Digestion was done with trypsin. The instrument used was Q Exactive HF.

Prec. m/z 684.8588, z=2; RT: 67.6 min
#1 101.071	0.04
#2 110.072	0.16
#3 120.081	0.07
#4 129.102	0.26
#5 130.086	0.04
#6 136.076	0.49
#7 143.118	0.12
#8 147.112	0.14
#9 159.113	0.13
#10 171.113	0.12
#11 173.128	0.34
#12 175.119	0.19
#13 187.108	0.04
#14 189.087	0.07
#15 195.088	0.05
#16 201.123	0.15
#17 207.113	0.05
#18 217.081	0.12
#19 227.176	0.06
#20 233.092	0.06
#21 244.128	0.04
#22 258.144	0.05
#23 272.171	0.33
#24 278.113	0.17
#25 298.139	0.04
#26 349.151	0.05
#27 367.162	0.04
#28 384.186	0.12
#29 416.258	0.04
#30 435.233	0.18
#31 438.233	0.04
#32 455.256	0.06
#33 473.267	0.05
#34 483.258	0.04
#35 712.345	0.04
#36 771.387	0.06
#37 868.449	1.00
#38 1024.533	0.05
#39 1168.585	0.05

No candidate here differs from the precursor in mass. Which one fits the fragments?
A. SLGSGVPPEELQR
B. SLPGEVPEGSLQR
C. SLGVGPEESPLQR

Selected: A, SLGSGVPPEELQR. Matching b and y ions: 8 for A, 4 for B and 5 for C.

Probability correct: 99%
What each peak is:
- 101.07: immonium Q
- 143.12: LG-CO internal
- 171.11: LG internal
- 173.13: a2
- 175.12: y1
- 201.12: b2
- 244.13: SGV internal
- 258.14: b3
- 384.19: b5-H2O
- 416.26: y3
- 483.26: b6-H2O
- 771.39: y6
- 868.45: y7
- 1024.53: y9
- 1168.59: y11